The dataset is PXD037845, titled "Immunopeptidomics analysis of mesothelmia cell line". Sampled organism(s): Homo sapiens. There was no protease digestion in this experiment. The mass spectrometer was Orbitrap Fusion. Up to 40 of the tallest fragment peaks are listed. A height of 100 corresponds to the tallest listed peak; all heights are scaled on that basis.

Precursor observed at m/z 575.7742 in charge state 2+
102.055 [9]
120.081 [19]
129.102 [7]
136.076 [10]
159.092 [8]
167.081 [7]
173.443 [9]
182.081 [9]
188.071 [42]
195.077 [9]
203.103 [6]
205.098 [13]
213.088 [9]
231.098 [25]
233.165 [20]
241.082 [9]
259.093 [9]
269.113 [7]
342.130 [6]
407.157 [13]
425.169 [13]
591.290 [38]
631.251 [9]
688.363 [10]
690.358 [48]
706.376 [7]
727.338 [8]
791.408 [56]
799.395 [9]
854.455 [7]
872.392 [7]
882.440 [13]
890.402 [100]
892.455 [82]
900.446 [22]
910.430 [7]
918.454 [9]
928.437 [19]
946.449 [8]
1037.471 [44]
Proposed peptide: EETTVRTEW
Certainty: 0.99
Close rivals: nothing close
Mods: none
Monoisotopic mass: 1149.5302 Da
Bonds covered: 5 of 8
Neutral mass: 1149.534 Da
Residues the ladder does not order: R6-E8
What each peak is:
892.455	y7
791.408	y6
690.358	y5
591.290	y4
231.098	a2
928.437	b8-H2O
205.098	y1
259.093	b2
241.082	b2-H2O
102.055	a1
799.395	b7-H2O
918.454	a8
159.092	imm. W
946.449	b8
203.103	internal-TT
342.130	b3-H2O